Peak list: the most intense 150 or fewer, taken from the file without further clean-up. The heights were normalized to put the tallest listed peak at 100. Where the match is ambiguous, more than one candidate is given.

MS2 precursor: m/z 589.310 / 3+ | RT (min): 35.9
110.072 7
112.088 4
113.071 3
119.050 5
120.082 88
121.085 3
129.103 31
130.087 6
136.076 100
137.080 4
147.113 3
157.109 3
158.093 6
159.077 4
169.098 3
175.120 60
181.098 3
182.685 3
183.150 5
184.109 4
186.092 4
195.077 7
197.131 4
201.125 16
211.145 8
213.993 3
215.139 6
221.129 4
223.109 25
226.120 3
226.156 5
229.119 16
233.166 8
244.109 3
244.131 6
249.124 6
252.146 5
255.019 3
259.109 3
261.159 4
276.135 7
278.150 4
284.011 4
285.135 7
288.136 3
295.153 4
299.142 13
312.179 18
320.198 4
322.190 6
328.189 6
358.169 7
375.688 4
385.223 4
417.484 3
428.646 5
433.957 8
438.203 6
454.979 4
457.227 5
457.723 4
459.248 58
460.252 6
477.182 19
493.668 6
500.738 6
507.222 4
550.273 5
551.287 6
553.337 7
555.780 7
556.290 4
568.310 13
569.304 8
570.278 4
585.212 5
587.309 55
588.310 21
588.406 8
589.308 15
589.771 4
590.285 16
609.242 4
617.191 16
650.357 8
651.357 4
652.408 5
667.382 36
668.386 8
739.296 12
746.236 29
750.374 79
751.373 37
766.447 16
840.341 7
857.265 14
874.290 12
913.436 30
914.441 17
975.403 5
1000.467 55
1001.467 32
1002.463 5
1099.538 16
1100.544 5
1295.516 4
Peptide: NPKDLVVSYYQFHR
Certainty: 99%
Alternative assignments: none close
Modified residues: none | Molecular formula: C82H120N22O22 | Intensity explained: 70% | Bonds covered: 9 of 13 | Protein: Sulfotransferase 4A1 (SULT4A1, Q9BR01) | Location: 134-147 | Taxon: Homo sapiens | Order not fixed by the main ion series: N1-L5
Fragment annotation: imm(H) = 110.072, imm(R-17) = 112.088, imm(F) = 120.082, imm(F) 13C = 121.085, imm(Y) = 136.076, imm(Y) 13C = 137.080, y1-18 = 157.109, y1-17 = 158.093, y1 = 175.120, a2 = 184.109, b2-17 = 195.077, internal-DL-28 = 201.125, internal-PK = 226.156, internal-DL = 229.119, internal-KD = 244.131, internal-QF = 276.135, internal-FH = 285.135, y2-17 = 295.153, y2 = 312.179, b3-18 = 322.190, internal-DLV = 328.189, y5^2 = 375.688, b4-17 = 438.203, y3 = 459.248, y3 13C = 460.252, y7^2 = 500.738, y8^2 = 550.273, b5-17 = 551.287, internal-PKDLV = 553.337, b5 = 568.310, y4-17 = 570.278, y4 = 587.309, y4 13C = 588.310, prec^3 = 589.308, b6-17 = 650.357, b6-17 13C = 651.357, internal-PKDLVV = 652.408, b6 = 667.382, b6 13C = 668.386, y5 = 750.374, y5 13C = 751.373, b7 = 766.447, y6 = 913.436, y6 13C = 914.441, y7 = 1000.467, y7 13C = 1001.467, y7 13C2 = 1002.463, y8 = 1099.538, y8 13C = 1100.544

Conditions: Taxon: Homo sapiens. The proteins had been digested by trypsin. These are HCD spectra.